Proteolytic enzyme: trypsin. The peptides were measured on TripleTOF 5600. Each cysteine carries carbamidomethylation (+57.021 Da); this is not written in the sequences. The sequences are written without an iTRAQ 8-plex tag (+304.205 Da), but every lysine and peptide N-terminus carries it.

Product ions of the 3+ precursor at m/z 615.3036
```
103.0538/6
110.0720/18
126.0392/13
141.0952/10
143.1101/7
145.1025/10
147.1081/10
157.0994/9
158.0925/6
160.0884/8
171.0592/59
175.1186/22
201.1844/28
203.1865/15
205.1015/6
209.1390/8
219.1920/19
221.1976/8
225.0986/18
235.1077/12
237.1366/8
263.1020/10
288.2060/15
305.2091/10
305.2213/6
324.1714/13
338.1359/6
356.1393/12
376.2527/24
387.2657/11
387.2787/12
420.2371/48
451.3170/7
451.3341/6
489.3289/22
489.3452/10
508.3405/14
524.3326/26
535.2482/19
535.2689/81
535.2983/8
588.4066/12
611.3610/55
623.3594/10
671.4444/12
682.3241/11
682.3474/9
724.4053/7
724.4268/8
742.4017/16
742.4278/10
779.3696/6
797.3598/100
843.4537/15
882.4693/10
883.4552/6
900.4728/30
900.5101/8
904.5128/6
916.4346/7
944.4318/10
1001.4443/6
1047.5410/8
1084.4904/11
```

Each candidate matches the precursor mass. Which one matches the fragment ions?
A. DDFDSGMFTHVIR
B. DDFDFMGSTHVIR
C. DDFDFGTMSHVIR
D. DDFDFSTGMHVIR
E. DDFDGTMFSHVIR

C

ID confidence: 99%
Fragment ions: 110.0720 (immonium H); 158.0925 (y1-NH3+); 175.1186 (y1+); 209.1390 (int. HV-CO); 225.0986 (int. SH); 235.1077 (int. DF-CO); 237.1366 (int. HV); 263.1020 (int. DF); 288.2060 (y2+); 356.1393 (int. MSH); 387.2657 (y3+); 420.2371 (b1+); 524.3326 (y4+); 535.2689 (b2+); 611.3610 (y5+); 682.3241 (b3+); 724.4053 (y6-H2O+); 742.4017 (y6+); 797.3598 (b4+); 843.4537 (y7+); 882.4693 (y8-H2O+); 883.4552 (y8-NH3+); 900.4728 (y8+); 916.4346 (a5+); 944.4318 (b5+); 1001.4443 (b6+); 1047.5410 (y9+); 1084.4904 (b7-H2O+)